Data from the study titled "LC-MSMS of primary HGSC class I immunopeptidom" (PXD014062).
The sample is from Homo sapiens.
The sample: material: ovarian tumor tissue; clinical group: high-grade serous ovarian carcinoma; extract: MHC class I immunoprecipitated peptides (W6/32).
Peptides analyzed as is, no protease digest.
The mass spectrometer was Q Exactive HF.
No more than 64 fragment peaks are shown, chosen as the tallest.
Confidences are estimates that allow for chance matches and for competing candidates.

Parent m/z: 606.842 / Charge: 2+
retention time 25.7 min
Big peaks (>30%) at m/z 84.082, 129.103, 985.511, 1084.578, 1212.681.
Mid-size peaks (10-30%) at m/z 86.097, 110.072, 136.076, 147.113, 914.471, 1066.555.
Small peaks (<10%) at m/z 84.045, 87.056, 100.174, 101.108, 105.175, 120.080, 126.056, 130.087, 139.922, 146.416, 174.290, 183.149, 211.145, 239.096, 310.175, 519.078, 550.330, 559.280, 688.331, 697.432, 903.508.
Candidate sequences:
  KVAGERYVYK | 0.99
Modified residues: none
Monoisotopic mass: 1211.6663 Da
Bonds covered: 5 of 9
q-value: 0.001
Order not fixed by the main ion series: G4-V8
Marked peaks:
y8 985.511
y1-H2O 129.103
prec 1212.681
Imm-K-NH3 84.082
y9 1084.578
Imm-Y 136.076
y1 147.113
y7 914.471
b9 1066.555
b8 903.508
y2 310.175
y1-NH3 130.087
Imm-E-H2O 84.045
a1 101.108
b2-NH3 211.145